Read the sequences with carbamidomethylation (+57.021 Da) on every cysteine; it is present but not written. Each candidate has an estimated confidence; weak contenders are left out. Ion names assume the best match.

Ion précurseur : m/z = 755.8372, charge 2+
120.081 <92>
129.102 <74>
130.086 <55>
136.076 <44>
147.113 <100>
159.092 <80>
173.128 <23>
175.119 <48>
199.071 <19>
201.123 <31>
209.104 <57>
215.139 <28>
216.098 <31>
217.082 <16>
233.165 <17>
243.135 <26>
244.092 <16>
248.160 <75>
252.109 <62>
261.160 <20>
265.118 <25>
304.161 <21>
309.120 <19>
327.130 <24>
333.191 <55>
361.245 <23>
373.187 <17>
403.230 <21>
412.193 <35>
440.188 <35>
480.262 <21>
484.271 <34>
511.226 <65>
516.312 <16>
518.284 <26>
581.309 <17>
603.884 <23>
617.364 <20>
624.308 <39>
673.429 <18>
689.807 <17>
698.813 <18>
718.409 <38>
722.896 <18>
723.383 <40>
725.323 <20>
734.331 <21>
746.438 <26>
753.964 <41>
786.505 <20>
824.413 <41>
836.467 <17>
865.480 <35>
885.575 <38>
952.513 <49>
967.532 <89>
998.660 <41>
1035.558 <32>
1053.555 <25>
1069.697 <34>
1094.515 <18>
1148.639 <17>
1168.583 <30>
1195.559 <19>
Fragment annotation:
| m/z | ion |
|---|---|
| 147.113 | y1 +K |
| 333.191 | y2 +W |
| 480.262 | y3 +F |
| 581.309 | y4 +T |
| 698.813 | y11 2+ |
| 252.109 | b2 +(+43.01)-AH |
| 129.102 | y1-H2O |
| 130.086 | y1-NH3 |
| 1094.515 | y9-CH4SO |
| 1195.559 | y10-CH4SO |
| 689.807 | y11-H2O 2+ |
| 120.081 | immonium F |
| 159.092 | immonium W |
Best hit: (+43.01)-AHTM(+15.99)TDDVTFWK
Estimated probability: 75%
Precursor neutral mass: 1509.660 Da

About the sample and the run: Taxonomy: Homo sapiens. Conditions of this sample: strain: SUM159; material: cancer cells; resistance: MZ1-resistant; extract: total proteome. The digesting enzyme was trypsin. Which fragmentation method? HCD.